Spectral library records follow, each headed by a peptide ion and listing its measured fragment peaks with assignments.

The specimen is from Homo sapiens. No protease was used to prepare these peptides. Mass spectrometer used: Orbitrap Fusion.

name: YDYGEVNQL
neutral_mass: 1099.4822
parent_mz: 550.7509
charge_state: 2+
mz: [84.043, 84.081, 86.096, 89.060, 101.071, 120.081, 129.102, 132.102, 136.076, 173.487, 197.166, 205.098, 242.151, 243.110, 243.134, 251.104, 265.164, 279.098, 339.167, 350.136, 374.204, 473.273, 488.320, 512.226, 533.318, 542.812, 584.352, 628.226, 653.375, 674.384, 713.432, 727.294, 747.379, 766.457, 841.338, 860.463, 873.459, 969.396, 973.547, 987.575]
intensity: [7, 37, 43, 8, 6, 18, 39, 11, 37, 10, 5, 5, 6, 5, 6, 8, 11, 13, 5, 7, 10, 6, 9, 5, 27, 7, 9, 27, 10, 20, 9, 19, 11, 12, 7, 100, 6, 17, 44, 87]
assignment: ["imm(E-H2O)", null, "imm(L/I)", null, "imm(Q)", null, null, "y_1", "imm(Y)", null, null, null, "y_2-H2O", null, "y_2-NH3", "a_2", null, "b_2", null, "internal YGE", "y_3", "y_4", null, null, null, null, null, "b_5", null, null, null, "b_6", null, null, "b_7", null, null, "b_8", null, null]
Match confidence: 0.99

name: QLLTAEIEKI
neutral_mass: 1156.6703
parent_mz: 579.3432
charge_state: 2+
mz: [84.081, 86.096, 129.102, 132.102, 136.076, 196.145, 197.129, 214.155, 215.139, 224.140, 240.135, 242.150, 249.160, 260.197, 277.155, 302.135, 389.240, 415.220, 421.245, 439.256, 502.325, 602.295, 618.324, 631.367, 638.352, 639.340, 702.404, 717.393, 749.363, 751.436, 752.423, 803.451, 880.461, 916.535, 1009.555, 1025.510, 1026.586, 1122.645, 1139.669, 1157.679]
intensity: [2, 10, 8, 2, 14, 4, 6, 6, 2, 3, 4, 3, 12, 5, 6, 3, 2, 2, 2, 2, 2, 2, 3, 4, 4, 3, 7, 5, 2, 2, 2, 13, 27, 12, 4, 3, 3, 3, 56, 100]
assignment: ["imm(K-NH3)", "imm(L/I)", null, "y_1", null, null, null, "a_2", null, "b_2-H2O", null, "b_2", null, "y_2", null, "internal TAE", "y_3", "internal LTAE", null, "b_4-NH3", "y_4", null, null, "y_5", "b_6-H2O", "b_6-NH3", "y_6", null, null, "b_7-H2O", "b_7-NH3", "y_7", null, "y_8", "b_9-NH3", null, "b_9", null, null, "precursor"]
Match confidence: 0.99

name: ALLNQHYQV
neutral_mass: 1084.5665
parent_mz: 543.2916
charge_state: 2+
mz: [86.096, 101.071, 110.071, 118.086, 136.076, 157.134, 185.129, 228.134, 249.099, 273.135, 298.213, 301.130, 362.158, 363.142, 380.168, 429.188, 448.232, 465.258, 493.252, 534.287, 546.268, 628.321, 639.289, 656.315, 671.290, 673.342, 674.327, 677.373, 771.341, 784.373, 788.368, 840.436, 884.426, 901.452, 940.501, 951.471, 968.494, 1014.536, 1068.550, 1085.575]
intensity: [22, 1, 6, 2, 2, 18, 11, 2, 2, 2, 2, 2, 2, 1, 3, 2, 1, 2, 3, 2, 4, 2, 1, 5, 2, 2, 3, 1, 2, 5, 13, 3, 4, 30, 2, 2, 17, 2, 8, 100]
assignment: ["imm(L/I)", "imm(Q)", "imm(H)", "y_1", "imm(Y)", "a_2", "b_2", "y_2-H2O", null, "internal HY-CO", "b_3", "internal HY", null, null, "internal NQH", "internal QHY", null, null, "internal LNQH", "precursor-H2O++", "y_4", null, null, null, null, null, "y_5", "b_6", "y_6-NH3", null, "y_6", "b_7", "y_7-NH3", "y_7", "a_8", "b_8-NH3", "b_8", "y_8", null, "precursor"]
Match confidence: 0.99

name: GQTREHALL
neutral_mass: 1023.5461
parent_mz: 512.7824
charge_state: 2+
mz: [86.096, 110.071, 129.102, 157.133, 173.484, 242.150, 332.662, 403.211, 496.264, 532.285, 544.285, 572.281, 576.364, 668.356, 681.343, 709.339, 752.378, 780.376, 782.351, 865.466, 893.459, 1005.533, 1024.554]
intensity: [5, 4, 1, 1, 3, 1, 1, 1, 1, 2, 2, 2, 2, 1, 14, 15, 9, 22, 1, 3, 9, 2, 100]
assignment: ["imm(L/I)", "imm(H)", null, null, null, null, null, null, null, null, "a_5", "b_5", null, null, "a_6", "b_6", "a_7", "b_7", null, "a_8", "b_8", null, "precursor"]
Match confidence: 0.98